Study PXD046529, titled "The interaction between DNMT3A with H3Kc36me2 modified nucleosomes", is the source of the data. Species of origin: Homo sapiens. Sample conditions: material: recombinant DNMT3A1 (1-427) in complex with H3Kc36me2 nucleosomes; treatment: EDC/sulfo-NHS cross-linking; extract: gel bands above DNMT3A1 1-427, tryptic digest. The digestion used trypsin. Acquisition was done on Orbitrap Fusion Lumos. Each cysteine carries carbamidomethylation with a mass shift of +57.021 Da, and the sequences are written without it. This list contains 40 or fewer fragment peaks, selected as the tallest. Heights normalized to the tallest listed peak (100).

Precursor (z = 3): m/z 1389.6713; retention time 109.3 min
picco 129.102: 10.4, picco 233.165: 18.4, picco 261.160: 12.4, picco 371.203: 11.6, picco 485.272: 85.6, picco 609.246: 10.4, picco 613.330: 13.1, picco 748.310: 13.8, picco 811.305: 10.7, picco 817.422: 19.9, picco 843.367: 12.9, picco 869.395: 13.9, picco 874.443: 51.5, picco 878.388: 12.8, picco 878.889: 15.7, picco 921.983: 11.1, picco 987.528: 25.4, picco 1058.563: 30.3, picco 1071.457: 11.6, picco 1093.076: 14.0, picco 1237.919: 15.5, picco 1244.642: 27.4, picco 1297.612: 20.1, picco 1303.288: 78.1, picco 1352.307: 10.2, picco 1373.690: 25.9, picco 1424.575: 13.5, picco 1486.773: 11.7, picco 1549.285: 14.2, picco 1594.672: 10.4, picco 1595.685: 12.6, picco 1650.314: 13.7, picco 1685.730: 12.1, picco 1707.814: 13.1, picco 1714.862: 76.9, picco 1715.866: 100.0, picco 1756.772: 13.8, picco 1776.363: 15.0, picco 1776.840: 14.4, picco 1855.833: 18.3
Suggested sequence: LFPVCHDSDE[Dehydrated]SDTAKAVEVQNKPMIEWALGGFQPSGPK (speculative); LFPVCHDSDESD[Dehydrated]TAKAVEVQNKPMIEWALGGFQPSGPK (speculative); LFPVCHDSDES[Dehydrated]DTAKAVEVQNKPMIEWALGGFQPSGPK (speculative); LFPVCHDSDESDT[Dehydrated]AKAVEVQNKPMIEWALGGFQPSGPK (speculative)
The doubt is over which residue is modified.
Precursor neutral mass: 4165.992 Da
Interpreted peaks, taking the likeliest candidate: y5 485.272, y6 +Q 613.330, y8 +GF 817.422, y9 +G 874.443, y10 +L 987.528, y11 +A 1058.563, y12 +W 1244.642, y13 +E 1373.690, y14 +I 1486.773, y16 +PM 1714.862, y17++ +K 921.983, b2 +LF 261.160, b7 869.395, b9 +SD 1071.457, b16++ 878.388, y1-H2O 129.102, a2 233.165, int. QNK 371.203, int. PVCHD 609.246, b16++ isotope 878.889, y16 isotope 1715.866